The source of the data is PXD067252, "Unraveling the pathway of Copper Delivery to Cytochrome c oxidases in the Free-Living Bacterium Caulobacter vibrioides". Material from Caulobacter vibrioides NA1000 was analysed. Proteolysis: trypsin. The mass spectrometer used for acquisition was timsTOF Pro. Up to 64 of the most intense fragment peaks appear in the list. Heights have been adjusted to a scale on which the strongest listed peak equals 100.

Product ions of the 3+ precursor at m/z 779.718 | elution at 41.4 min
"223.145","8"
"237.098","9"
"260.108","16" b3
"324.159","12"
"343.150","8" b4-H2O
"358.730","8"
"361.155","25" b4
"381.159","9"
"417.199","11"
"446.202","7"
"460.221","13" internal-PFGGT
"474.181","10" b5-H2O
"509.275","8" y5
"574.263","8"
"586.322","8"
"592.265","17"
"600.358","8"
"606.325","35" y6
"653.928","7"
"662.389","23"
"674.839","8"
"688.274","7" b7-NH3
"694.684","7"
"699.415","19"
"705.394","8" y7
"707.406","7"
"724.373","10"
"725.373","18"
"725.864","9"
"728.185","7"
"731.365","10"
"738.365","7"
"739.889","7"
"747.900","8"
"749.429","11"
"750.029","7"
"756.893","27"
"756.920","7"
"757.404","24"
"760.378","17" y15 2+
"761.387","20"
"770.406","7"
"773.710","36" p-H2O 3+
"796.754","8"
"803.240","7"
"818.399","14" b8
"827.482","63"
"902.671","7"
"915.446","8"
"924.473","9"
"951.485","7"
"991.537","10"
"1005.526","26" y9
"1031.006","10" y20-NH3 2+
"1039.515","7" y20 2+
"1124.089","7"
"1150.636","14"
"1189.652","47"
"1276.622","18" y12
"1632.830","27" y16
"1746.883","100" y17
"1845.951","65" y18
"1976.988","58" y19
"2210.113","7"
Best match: AGMTMVNLATAGVDYHVPFGGTK [0.99]
Modified residues: none; Elemental formula: C103H161N27O31S2; Source protein: Alpha-ketoglutaric semialdehyde dehydrogenase xylA (xylA, A0A0H3C801); Location: 429-451; Species: Caulobacter vibrioides; Neutral mass: 2336.132 Da; Stretches of unproven order: A1-M3, A9-A11, G12-D14, Y15-H16, F19-K23
Probably co-isolated: KPGAVFVQPPEPTEISPFSALK (3+, m/z 780.42): 662.39: y6 | 699.42: b7 | 827.48: b8 | 1189.65: y11